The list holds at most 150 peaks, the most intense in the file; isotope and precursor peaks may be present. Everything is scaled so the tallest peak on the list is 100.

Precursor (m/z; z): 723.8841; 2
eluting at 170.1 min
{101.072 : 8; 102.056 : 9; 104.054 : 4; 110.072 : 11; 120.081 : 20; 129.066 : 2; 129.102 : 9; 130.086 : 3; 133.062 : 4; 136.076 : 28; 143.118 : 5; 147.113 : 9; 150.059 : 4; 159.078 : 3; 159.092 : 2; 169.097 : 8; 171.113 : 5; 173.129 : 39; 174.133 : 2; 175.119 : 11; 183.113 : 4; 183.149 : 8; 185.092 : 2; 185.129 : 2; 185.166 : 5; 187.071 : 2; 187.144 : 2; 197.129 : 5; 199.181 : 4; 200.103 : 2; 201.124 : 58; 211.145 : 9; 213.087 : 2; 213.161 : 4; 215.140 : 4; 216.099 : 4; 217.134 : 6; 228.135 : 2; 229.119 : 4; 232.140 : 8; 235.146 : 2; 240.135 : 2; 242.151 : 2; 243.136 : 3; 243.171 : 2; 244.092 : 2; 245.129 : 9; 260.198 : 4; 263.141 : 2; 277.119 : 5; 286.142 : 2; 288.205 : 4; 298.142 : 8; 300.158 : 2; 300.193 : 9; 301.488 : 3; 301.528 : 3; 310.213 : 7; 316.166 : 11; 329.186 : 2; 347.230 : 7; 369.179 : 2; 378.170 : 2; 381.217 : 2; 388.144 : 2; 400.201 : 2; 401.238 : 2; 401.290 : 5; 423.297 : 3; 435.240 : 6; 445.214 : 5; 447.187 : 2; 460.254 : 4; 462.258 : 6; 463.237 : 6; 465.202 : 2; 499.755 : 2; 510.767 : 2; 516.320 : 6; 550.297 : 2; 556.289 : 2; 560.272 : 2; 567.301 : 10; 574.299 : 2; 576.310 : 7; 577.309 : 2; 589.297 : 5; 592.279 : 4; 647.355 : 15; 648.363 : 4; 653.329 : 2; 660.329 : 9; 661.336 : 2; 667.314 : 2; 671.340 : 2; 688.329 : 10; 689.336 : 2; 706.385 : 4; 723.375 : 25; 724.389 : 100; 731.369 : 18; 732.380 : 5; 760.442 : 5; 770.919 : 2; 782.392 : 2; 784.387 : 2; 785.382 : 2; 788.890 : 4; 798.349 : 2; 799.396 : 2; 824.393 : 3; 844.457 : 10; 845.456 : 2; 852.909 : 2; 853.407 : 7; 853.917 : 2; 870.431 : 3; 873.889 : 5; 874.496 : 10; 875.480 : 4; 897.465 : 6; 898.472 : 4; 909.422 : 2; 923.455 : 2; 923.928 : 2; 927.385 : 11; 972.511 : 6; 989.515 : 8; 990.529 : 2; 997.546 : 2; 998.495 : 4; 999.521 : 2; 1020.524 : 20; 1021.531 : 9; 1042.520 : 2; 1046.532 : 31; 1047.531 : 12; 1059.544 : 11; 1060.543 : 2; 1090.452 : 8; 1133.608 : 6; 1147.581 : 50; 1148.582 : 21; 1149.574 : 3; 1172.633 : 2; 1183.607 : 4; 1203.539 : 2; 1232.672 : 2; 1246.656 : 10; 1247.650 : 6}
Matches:
* SLVTGDNIMDIIR (prob. 99%)
Calculated mass: 1445.7548 Da | Error: -0.8 ppm | Bond coverage: 11 of 12 | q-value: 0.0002 | Source protein: RNA helicase (DDX59, A0A8V0YLH0) | Protein positions: 644-656 | Species: Gallus gallus | Neutral mass: 1445.754 Da | Specificity: one end was not made by the enzyme | Order not fixed by the main ion series: S1-L2
Peak identities:
ion	m/z
imm. M	104.054
a2	173.129
a2 13C	174.133
y1	175.119
b2-H2O	183.113
b2	201.124
y2	288.205
b3	300.193
b4	401.238
y3	401.290
y4	516.320
y10++	574.299
y5	647.355
y5 13C	648.363
y6	760.442
y7	874.496
y8	989.515
y9	1046.532
y9 13C	1047.531
y10	1147.581
y10 13C	1148.582
y11	1246.656
y11 13C	1247.650

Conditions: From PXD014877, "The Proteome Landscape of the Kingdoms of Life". Protein cleavage by trypsin. How were the spectra acquired? On Q Exactive, using HCD.